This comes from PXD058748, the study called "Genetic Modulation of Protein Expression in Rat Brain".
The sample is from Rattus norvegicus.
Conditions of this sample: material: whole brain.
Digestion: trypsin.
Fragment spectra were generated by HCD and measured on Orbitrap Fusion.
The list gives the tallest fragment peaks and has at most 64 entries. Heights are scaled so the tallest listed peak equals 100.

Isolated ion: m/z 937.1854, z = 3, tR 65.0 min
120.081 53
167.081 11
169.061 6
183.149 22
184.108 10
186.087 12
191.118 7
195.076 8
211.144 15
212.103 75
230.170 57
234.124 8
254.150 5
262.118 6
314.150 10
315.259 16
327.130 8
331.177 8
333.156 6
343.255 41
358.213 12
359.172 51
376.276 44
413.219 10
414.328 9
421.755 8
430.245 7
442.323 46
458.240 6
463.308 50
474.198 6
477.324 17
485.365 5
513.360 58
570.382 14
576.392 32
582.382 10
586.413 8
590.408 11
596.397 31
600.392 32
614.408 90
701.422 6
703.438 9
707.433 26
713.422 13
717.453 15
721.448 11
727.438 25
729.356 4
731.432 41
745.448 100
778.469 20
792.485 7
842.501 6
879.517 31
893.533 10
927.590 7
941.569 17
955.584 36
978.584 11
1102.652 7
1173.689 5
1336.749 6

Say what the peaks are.
745.448 = b5; 614.408 = b4; 212.103 = internal-PN; 513.360 = b3; 230.170 = cleaved tag; 120.081 = imm. F; 359.172 = internal-PNF; 463.308 = y2; 442.323 = b2; 376.276 = y1; 343.255 = b1; 955.584 = b7; 576.392 = y3; 596.397 = b4-H2O; 879.517 = y6; 707.433 = y4; 727.438 = b5-H2O; 183.149 = internal-PL-CO; 778.469 = y5; 315.259 = a1; 211.144 = internal-PL; 717.453 = a5; 186.087 = internal-AN; 358.213 = internal-PLF; 978.584 = y7; 184.108 = internal-PN-CO; 414.328 = a2; 234.124 = internal-NF-CO; 327.130 = internal-DPN; 586.413 = a4; 1102.652 = b8; 927.590 = a7; 842.501 = b6; 1336.749 = y10; 474.198 = internal-DPNF; 333.156 = internal-FAN; 458.240 = internal-PNFV; 262.118 = internal-NF; 1173.689 = b9; 485.365 = a3

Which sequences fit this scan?
[TMT6plex]-LVATMPLFANADPNFVTAMLSK[TMT6plex]
Certainty: 99%

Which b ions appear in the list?
b1, b2, b3, b4, b5, b6, b7, b8 and b9.

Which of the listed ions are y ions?
y1, y2, y3, y4, y5, y6, y7 and y10.

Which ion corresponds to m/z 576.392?
m/z 576.392 is assigned as y3, that is, the last 3 residues (LSK), charge 1+.

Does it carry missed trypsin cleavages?
Zero.